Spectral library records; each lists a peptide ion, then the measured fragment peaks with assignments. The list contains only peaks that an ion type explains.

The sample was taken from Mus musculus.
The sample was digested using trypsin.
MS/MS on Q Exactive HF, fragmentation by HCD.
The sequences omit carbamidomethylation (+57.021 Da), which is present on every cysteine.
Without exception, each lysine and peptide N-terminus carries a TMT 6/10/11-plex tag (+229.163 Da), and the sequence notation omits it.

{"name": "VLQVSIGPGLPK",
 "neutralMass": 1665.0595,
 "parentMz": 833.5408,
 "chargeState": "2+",
 "peaks": {"473.329": [100, "y2"], "230.171": [75, "cleaved tag"], "570.382": [48, "b3"], "329.238": [47, "b1"], "442.323": [33, "b2"], "301.244": [30, "a1"], "756.482": [28, "b5"], "740.487": [17, "y5"], "669.450": [17, "b4"], "797.509": [16, "y6"], "376.275": [12, "y1"], "738.472": [11, "b5-H2O"], "542.388": [9, "a3"], "242.150": [8, "internal-LQ"], "926.589": [7, "b7"], "869.566": [7, "b6"], "851.555": [7, "b6-H2O"], "212.103": [6, "internal-GPG"], "1080.660": [6, "b9"], "841.571": [6, "a6"], "997.624": [6, "y8"], "155.082": [5, "internal-GP"], "586.413": [5, "y3"], "641.455": [5, "a4"], "414.328": [4, "a2"], "728.487": [4, "a5"], "910.593": [4, "y7"], "1096.691": [4, "y9"], "365.218": [2, "internal-PGLP"], "325.187": [1, "internal-IGPG"], "643.435": [1, "y4"], "1165.748": [1, "a10"], "258.145": [1, "internal-SIG"], "341.219": [1, "internal-LQV"], "1193.740": [1, "b10"]}}
Certainty: very high

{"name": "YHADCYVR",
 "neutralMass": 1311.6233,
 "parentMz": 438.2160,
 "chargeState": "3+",
 "peaks": {"230.170": [100, "cleaved tag"], "393.233": [99, "b1"], "175.119": [56, "y1"], "136.076": [53, "imm. Y"], "365.238": [53, "a1"], "597.281": [42, "y4"], "530.293": [33, "b2"], "296.106": [27, "internal-CY-CO"], "712.309": [19, "y5"], "276.065": [18, "internal-DC"], "133.043": [17, "imm. C(cam)"], "265.650": [17, "b2++"], "274.187": [17, "y2"], "158.093": [17, "y1-NH3"], "502.298": [15, "a2"], "257.161": [15, "y2-NH3"], "324.101": [12, "internal-CY"], "235.144": [11, "internal-YV-CO"], "783.346": [10, "y6"], "358.682": [10, "b4++"], "347.102": [9, "internal-ADC"], "716.358": [9, "b4"], "159.076": [5, "internal-AD-CO"], "580.255": [5, "y4-NH3"], "420.224": [4, "y3-NH3"], "187.072": [4, "internal-AD"], "248.070": [3, "internal-DC-CO"], "209.103": [3, "internal-HA"], "423.170": [3, "internal-CYV"], "263.139": [3, "internal-YV"]}}
Certainty: very high

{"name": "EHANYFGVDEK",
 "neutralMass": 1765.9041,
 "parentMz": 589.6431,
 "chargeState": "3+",
 "peaks": {"496.272": [100, "b2"], "230.171": [86, "cleaved tag"], "341.180": [79, "b4++"], "136.076": [78, "imm. Y"], "505.319": [65, "y2"], "620.346": [64, "y3"], "681.353": [63, "b4"], "120.081": [53, "imm. F"], "359.212": [50, "b1"], "376.275": [50, "y1"], "567.309": [48, "b3"], "776.436": [44, "y5"], "248.639": [43, "b2++"], "284.158": [25, "b3++"], "468.277": [20, "a2"], "487.308": [16, "y2-H2O"], "250.119": [12, "internal-NY-CO"], "331.218": [12, "a1"], "653.357": [12, "a4"], "422.712": [11, "b5++"], "816.422": [11, "a5"], "719.415": [9, "y4"], "186.088": [8, "internal-AN"], "923.504": [8, "y6"], "283.144": [8, "internal-YF-CO"], "844.415": [7, "b5"], "539.314": [7, "a3"], "205.097": [6, "internal-FG"], "157.097": [5, "internal-GV"], "663.342": [4, "b4-H2O"], "636.330": [4, "y9++"], "323.146": [4, "internal-HAN"], "332.175": [3, "b4-H2O++"], "272.124": [3, "internal-GVD"], "278.114": [3, "internal-NY"], "311.139": [2, "internal-YF"]}}
Certainty: very high

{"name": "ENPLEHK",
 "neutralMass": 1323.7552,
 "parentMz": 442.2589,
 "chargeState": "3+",
 "peaks": {"473.256": [100, "b2"], "376.276": [32, "y1"], "230.170": [31, "cleaved tag"], "359.213": [18, "b1"], "513.335": [17, "y2"], "445.261": [13, "a2"], "570.308": [8, "b3"], "642.378": [8, "y3"], "257.171": [5, "y2++"], "331.218": [5, "a1"], "683.393": [5, "b4"], "624.367": [4, "y3-H2O"], "655.397": [4, "a4"], "183.149": [3, "internal-PL-CO"], "812.437": [3, "b5"], "249.098": [3, "internal-EH-H2O"], "267.109": [3, "internal-EH"], "456.230": [2, "b2-NH3"], "784.443": [1, "a5"], "211.144": [1, "internal-PL"], "542.313": [1, "a3"]}}
Certainty: very high

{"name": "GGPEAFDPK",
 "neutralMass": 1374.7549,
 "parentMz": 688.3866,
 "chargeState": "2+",
 "peaks": {"473.328": [100, "y2"], "230.170": [44, "cleaved tag"], "903.441": [34, "b7"], "570.309": [18, "b4"], "641.346": [15, "b5"], "376.275": [12, "y1"], "287.191": [10, "b1"], "344.213": [9, "b2"], "542.314": [8, "a4"], "613.351": [6, "a5"], "788.414": [6, "b6"], "316.217": [5, "a2"], "760.420": [4, "a6"], "259.197": [3, "a1"], "227.103": [3, "internal-PE"], "588.355": [3, "y3"], "298.140": [2, "internal-PEA"], "441.266": [2, "b3"], "284.124": [2, "internal-GPE"], "355.161": [2, "internal-GPEA"], "560.234": [1, "internal-PEAFD"], "155.081": [1, "internal-GP"], "735.423": [1, "y4"], "455.317": [1, "y2-H2O"], "120.081": [1, "imm. F"]}}
Certainty: very high